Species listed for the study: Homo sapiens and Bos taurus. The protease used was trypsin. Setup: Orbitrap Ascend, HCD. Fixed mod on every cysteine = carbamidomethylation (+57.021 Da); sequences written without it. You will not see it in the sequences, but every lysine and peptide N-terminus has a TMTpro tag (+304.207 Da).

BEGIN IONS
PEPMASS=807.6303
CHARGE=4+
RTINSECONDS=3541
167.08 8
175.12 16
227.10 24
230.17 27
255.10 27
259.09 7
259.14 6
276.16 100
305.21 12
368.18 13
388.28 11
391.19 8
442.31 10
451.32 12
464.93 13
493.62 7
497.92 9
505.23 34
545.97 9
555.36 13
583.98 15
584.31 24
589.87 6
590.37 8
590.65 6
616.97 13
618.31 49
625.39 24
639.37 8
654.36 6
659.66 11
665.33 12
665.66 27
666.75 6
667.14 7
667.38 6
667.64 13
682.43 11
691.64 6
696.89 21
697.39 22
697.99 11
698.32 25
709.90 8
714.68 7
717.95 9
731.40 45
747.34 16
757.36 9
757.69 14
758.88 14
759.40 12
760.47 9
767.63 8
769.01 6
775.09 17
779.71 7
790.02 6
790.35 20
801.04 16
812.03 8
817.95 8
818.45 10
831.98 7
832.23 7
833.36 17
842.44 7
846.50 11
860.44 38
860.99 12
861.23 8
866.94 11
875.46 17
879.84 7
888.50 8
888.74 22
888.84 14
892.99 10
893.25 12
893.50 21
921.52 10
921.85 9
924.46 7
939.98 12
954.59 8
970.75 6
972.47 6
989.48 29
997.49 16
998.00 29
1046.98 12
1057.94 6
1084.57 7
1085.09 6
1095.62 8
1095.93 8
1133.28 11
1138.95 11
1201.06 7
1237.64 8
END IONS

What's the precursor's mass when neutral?
3226.492 Da, calculated as (m/z − 1.00728) × 4.

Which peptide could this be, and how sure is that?
KREEGS[+79.9663]DIEDEDM[+15.9949]EELLNDTR
Est. probability: 90%
Runners-up: none close

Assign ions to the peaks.
276.16 is y2, 618.31 is y5, 731.40 is y6, 860.44 is y7, 505.23 is y4, 989.48 is y8, 998.00 is b12-H3PO4^2+ 13C, 698.32 is b12^3+ 13C, 697.39 is b7-H3PO4^2+ 13C, 696.89 is b7-H3PO4^2+, 875.46 is b10-H3PO4^2+, 175.12 is y1, 997.49 is b12-H3PO4^2+, 305.21 is intact tag, 939.98 is b11-H3PO4^2+, 866.94 is b9^2+, 697.99 is b12^3+, 818.45 is b9-H3PO4^2+ 13C, 817.95 is b9-H3PO4^2+, 391.19 is y3, 639.37 is b6-H3PO4^2+, 842.44 is y7-H2O, 790.02 is b14^3+, 259.14 is y2-NH3

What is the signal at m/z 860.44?
The identity of the m/z 860.44 peak is y7: the last 7 residues (ELLNDTR), charge 1+.

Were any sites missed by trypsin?
It contains 2, located after K1 and R2.

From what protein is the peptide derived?
ATP-dependent RNA helicase DDX55 (DDX55, Q8NHQ9, Homo sapiens), residues 539 to 559.